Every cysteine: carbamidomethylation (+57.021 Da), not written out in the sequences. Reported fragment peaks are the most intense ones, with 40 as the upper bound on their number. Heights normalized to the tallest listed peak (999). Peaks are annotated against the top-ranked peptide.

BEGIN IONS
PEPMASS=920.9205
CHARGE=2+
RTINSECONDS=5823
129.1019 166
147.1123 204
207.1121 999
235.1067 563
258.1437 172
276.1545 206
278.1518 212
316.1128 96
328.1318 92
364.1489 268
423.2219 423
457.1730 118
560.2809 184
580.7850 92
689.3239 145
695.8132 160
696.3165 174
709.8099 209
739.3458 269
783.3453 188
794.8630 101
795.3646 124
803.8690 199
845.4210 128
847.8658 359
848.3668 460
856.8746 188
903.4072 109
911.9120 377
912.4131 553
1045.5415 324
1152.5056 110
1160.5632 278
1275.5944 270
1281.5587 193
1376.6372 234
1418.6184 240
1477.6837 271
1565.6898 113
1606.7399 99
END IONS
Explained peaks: 147.1123 -> y1 +K, 276.1545 -> y2 +E, 423.2219 -> y3 +F, 560.2809 -> y4 +H, 689.3239 -> y5 +E, 845.4210 -> y6 +R, 1045.5415 -> y8 +SL, 1160.5632 -> y9 +D, 580.7850 -> y9++, 1275.5944 -> y10 +D, 1376.6372 -> y11 +T, 1477.6837 -> y12 +T, 739.3458 -> y12++, 1606.7399 -> y13 +E, 803.8690 -> y13++, 235.1067 -> b2 +SF, 364.1489 -> b3 +E, 1152.5056 -> b10, 1281.5587 -> b11 +E, 1418.6184 -> b12 +H, 709.8099 -> b12++, 1565.6898 -> b13 +F, 783.3453 -> b13++, 847.8658 -> b14++ +E, 129.1019 -> y1-H2O, 258.1437 -> y2-H2O, 794.8630 -> y13-H2O++, 207.1121 -> a2, 911.9120 -> p-H2O++, 912.4131 -> p-NH3++, 795.3646 -> y13-H2O++ isotope, 848.3668 -> b14++ isotope
Rank 1: SFETTDDSLREHFEK, very strong, 99%
Formula: C79H117N21O30
Calculated monoisotopic mass: 1839.8275 Da
Error: -0.6 ppm
Explained intensity: 88%
Bond coverage: 12 of 14
Organism: Homo sapiens
Observed mass: 1839.826 Da
Stretches of unproven order: S1-F2, S8-L9

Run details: Taxon: Homo sapiens. Experimental condition: strain: K562; treatment: none (nuclear proteome); extract: nuclear extract, FASP digest; method: label-free, UPS2 spike-in. Peptides were fragmented with HCD.